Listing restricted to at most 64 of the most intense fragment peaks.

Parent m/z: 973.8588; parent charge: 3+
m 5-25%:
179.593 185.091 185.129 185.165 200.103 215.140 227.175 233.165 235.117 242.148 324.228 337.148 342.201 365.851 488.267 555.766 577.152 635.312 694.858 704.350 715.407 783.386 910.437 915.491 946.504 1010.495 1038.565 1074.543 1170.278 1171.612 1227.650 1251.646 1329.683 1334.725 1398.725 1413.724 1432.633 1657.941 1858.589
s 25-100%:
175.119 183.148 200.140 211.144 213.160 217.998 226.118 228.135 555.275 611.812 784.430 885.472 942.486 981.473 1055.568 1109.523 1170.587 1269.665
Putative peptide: HPASLEFQAQITTLLVDLGTPQAEIAR
Confidence: probable, 90%
Mods: none; Monoisotopic mass: 2918.5502 Da; Precursor mass error: +1.5 ppm; Explained intensity: 54%; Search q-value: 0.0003; From protein: Symplekin (SYMPK, Q92797); Position in protein: 311-337; Protein's organism: Homo sapiens; Measured neutral mass: 2918.555 Da
Assignments: y1 (175.119) | internal IA (185.129) | internal LV-CO (185.165) | internal QA (200.103) | internal LV (213.160) | internal IT (215.140) | internal PQ (226.118) | internal LL (227.175) | b2 (235.117) | internal QI (242.148) | b5-H2O (488.267) | b10(2+) (555.275) | b11(2+) (611.812) | b6 (635.312) | b13-NH3(2+) (704.350) | y7 (784.430) | y8 (885.472) | b8 (910.437) | y9 (942.486) | b9 (981.473) | y10-NH3 (1038.565) | y10 (1055.568) | b10 (1109.523) | y11 (1170.587) | y12-H2O (1251.646) | y12 (1269.665) | y25-NH3(2+) (1334.725)

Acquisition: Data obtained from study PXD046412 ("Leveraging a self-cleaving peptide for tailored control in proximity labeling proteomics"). Source organism: Homo sapiens. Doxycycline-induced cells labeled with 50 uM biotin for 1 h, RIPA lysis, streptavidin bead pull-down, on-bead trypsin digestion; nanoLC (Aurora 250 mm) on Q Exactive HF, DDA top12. Experimental condition: material: cells; extract: streptavidin pull-down of biotinylated proteins. For digestion, trypsin was used. Mass spectrometer used: Q Exactive HF. Charge deconvolution was applied to those fragments whose charge was readable.